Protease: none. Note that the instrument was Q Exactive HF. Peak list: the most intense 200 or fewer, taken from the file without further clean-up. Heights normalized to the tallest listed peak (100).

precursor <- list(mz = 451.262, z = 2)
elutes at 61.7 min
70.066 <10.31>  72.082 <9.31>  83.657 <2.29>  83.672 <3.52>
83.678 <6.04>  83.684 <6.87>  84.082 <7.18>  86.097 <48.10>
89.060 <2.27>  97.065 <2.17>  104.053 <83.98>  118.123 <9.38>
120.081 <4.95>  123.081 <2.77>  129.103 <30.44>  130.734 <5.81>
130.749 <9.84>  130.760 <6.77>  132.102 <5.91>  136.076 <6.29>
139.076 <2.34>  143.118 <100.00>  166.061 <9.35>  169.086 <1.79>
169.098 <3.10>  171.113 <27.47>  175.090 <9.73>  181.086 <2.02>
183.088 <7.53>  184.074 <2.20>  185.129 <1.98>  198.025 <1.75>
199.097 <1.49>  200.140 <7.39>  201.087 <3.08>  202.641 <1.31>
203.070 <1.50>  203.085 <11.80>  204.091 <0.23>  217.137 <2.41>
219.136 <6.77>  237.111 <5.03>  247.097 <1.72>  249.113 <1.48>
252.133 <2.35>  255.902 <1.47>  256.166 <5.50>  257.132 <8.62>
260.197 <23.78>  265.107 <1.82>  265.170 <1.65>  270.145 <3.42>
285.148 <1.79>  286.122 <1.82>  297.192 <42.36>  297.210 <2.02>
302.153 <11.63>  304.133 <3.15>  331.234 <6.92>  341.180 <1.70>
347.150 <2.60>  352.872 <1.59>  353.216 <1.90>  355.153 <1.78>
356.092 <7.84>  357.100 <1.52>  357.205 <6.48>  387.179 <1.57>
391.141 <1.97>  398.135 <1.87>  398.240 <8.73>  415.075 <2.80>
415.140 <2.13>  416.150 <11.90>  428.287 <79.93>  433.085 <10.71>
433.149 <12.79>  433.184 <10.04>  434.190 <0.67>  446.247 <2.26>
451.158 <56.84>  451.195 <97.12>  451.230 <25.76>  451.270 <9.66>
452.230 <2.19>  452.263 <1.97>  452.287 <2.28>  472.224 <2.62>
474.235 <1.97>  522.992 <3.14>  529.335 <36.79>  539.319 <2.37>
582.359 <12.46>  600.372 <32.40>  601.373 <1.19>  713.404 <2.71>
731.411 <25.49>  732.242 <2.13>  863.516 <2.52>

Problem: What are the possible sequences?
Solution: GLMATPAKL - very high, 99%

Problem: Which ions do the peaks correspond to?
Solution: 132.10 y1, 260.20 y2, 331.23 y3, 428.29 y4, 529.34 y5, 265.17 y5²⁺, 600.37 y6, 731.41 y7, 171.11 b2, 302.15 b3, 474.24 b5, 256.17 y5-H2O²⁺, 582.36 y6-H2O, 713.40 y7-H2O, 357.21 y7-H2O²⁺, 143.12 a2, 446.25 a5, 169.10 internal PA, 175.09 internal MA-CO, 200.14 internal AK, 203.09 internal MA, 252.13 internal ATP-H2O, 270.15 internal ATP, 286.12 internal MAT-H2O, 297.19 internal PAK, 304.13 internal MAT, 341.18 internal ATPA, 398.24 internal TPAK, 70.07 immonium P, 84.08 immonium K-NH3, 86.10 immonium L/I, 104.05 immonium M, 204.09 internal MA isotope, 601.37 y6 isotope